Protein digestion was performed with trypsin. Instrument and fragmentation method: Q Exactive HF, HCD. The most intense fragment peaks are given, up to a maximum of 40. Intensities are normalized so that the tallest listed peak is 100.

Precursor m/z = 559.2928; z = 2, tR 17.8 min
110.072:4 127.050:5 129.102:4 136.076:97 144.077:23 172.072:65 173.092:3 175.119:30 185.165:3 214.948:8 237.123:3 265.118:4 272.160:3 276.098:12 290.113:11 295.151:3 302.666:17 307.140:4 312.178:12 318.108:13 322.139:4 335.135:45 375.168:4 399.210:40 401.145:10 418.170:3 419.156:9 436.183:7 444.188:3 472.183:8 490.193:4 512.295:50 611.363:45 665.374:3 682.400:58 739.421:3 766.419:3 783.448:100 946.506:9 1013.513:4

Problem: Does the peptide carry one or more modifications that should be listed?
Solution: No.

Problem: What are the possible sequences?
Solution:
#1 NGYTAVISHR, probability 99%

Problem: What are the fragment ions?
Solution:
- y7, 783.448
- immonium Y, 136.076
- b2, 172.072
- y6, 682.400
- y4, 512.295
- b3, 335.135
- y5, 611.363
- y3, 399.210
- y1, 175.119
- a2, 144.077
- b3-NH3, 318.108
- y2, 312.178
- b4-NH3, 419.156
- y8, 946.506
- b4, 436.183
- b5-NH3, 490.193
- immonium H, 110.072
- internal GYT, 322.139
- internal YT, 265.118
- a3, 307.140
- internal TA, 173.092
- y7-NH3, 766.419
- internal YT-CO, 237.123
- internal TAV, 272.160
- y6-NH3, 665.374
- b4-H2O, 418.170
- y2-NH3, 295.151

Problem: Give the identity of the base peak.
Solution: Peak at m/z 783.448, assigned y7: the last 7 residues (TAVISHR), charge 1+.

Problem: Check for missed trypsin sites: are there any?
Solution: Zero missed sites.